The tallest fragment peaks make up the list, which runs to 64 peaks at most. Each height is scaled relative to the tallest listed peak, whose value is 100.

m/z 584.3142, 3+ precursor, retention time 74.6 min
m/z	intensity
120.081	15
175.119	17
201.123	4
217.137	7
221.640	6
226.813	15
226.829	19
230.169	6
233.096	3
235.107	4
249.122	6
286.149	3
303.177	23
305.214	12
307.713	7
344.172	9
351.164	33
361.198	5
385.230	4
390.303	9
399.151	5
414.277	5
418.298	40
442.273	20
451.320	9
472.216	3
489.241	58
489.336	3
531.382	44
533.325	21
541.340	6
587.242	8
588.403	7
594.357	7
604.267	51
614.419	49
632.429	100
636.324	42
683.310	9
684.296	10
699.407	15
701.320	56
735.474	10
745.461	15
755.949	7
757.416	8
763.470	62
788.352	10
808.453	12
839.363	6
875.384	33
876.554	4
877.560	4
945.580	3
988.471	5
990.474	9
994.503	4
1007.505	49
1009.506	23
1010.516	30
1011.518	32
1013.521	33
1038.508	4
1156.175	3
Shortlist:
  [TMTpro]-LITMISSPN[Deamidated]GEQR	uncertain
  [TMTpro]-LITMLSSPN[Deamidated]GEQR	uncertain
These differ only by I and L, which have the same mass.
Observed mass: 1749.921 Da
Fragment assignments (best match):
175.119: y1
303.177: y2
489.241: y4
604.267: y5
701.320: y6
351.164: y6(2+)
788.352: y7
875.384: y8
988.471: y9
418.298: b1
531.382: b2
632.429: b3
763.470: b4
876.554: b5
286.149: y2-NH3
472.216: y4-NH3
587.242: y5-NH3
683.310: y6-H2O
684.296: y6-NH3
614.419: b3-H2O
745.461: b4-H2O
945.580: b6-H2O
390.303: a1
735.474: a4
201.123: internal IS
233.096: internal TM
399.151: internal PN[Deamidated]GE
305.214: tag ion
877.560: b5 M+1

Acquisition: The peptides result from digestion with trypsin. The mass spectrometer used for acquisition was Orbitrap Fusion Lumos.